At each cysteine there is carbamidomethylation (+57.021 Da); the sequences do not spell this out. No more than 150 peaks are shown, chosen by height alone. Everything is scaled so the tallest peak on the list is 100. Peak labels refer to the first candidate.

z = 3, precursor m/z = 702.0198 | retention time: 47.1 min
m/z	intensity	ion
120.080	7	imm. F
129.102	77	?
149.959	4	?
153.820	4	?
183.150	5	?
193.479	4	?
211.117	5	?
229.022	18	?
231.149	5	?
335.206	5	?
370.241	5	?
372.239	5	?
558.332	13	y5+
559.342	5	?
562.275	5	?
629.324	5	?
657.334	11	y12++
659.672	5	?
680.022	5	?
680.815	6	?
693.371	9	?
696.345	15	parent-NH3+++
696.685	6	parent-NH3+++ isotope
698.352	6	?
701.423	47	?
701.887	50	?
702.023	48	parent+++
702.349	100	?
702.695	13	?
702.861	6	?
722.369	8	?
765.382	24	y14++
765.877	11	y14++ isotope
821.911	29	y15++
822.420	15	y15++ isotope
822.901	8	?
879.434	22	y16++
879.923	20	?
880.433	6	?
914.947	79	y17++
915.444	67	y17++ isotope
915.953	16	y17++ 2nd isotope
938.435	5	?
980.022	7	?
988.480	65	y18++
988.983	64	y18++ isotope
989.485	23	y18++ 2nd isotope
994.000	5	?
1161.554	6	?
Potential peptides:
* KFADLSEAANRNNDALRQA - high
Calculated mass: 2103.0457 Da
Precursor mass error: -3.9 ppm
Intensity explained: 53%
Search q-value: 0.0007

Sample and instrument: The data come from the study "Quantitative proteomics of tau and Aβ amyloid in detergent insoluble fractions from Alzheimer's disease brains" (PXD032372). Organism(s): Homo sapiens. Sample conditions: material: frontal cortex; clinical group: Alzheimer's disease. Protease used: Lys-N. Instrument: Orbitrap Eclipse; fragmentation: HCD.